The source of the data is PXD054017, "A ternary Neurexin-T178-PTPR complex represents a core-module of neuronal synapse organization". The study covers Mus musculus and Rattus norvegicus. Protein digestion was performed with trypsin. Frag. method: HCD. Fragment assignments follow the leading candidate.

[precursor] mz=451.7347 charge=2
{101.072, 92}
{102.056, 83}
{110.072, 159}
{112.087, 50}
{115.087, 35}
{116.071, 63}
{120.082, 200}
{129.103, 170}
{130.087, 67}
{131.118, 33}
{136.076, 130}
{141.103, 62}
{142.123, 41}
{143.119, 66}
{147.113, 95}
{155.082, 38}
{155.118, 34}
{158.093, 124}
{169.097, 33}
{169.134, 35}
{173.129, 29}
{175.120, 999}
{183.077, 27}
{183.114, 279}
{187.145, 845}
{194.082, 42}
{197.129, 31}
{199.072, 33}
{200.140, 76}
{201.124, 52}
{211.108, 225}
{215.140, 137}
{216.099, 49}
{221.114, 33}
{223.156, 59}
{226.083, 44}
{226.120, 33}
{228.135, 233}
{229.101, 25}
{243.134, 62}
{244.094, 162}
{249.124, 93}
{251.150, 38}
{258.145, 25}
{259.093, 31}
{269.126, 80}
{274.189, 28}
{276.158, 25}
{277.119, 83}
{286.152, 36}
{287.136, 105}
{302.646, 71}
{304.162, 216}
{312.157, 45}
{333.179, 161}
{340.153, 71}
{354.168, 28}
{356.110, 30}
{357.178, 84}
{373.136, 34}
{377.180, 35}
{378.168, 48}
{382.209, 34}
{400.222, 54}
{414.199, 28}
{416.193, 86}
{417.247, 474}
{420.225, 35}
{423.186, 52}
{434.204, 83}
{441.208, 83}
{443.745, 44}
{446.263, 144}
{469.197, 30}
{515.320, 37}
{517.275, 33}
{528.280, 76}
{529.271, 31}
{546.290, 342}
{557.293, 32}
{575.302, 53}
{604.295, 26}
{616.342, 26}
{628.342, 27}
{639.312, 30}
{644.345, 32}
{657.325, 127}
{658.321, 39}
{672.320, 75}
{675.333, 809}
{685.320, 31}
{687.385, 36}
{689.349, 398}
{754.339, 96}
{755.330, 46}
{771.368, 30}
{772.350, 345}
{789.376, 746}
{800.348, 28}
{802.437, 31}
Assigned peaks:
* 102.056 = imm(E)
* 112.087 = imm(R-NH3)
* 158.093 = y1-NH3
* 175.120 = y1
* 200.140 = a2
* 211.108 = b2-NH3
* 216.099 = int(NE-CO)
* 226.083 = int(NE-H2O)
* 228.135 = b2
* 243.134 = int(EL)
* 244.094 = int(NE)
* 259.093 = int(EE)
* 286.152 = y2-H2O
* 287.136 = y2-NH3
* 304.162 = y2
* 340.153 = b3-NH3
* 357.178 = b3
* 373.136 = int(NEE)
* 400.222 = y3-NH3
* 417.247 = y3
* 469.197 = b4-NH3
* 528.280 = y4-H2O
* 546.290 = y4
* 657.325 = y5-H2O
* 675.333 = y5
* 771.368 = y6-H2O
* 772.350 = y6-NH3
* 789.376 = y6
Candidates:
- LNEELER (prob. 70%)
- INEEIER (prob. 25%)
These differ only by I and L, which have the same mass.
Apparently also in the isolation window: TINELGEK/2 at m/z 452.24, with y1 147.113, b2 215.140, y2 276.158, y3 333.179, y4 446.263, y5 575.302, y6 689.349, y7 802.437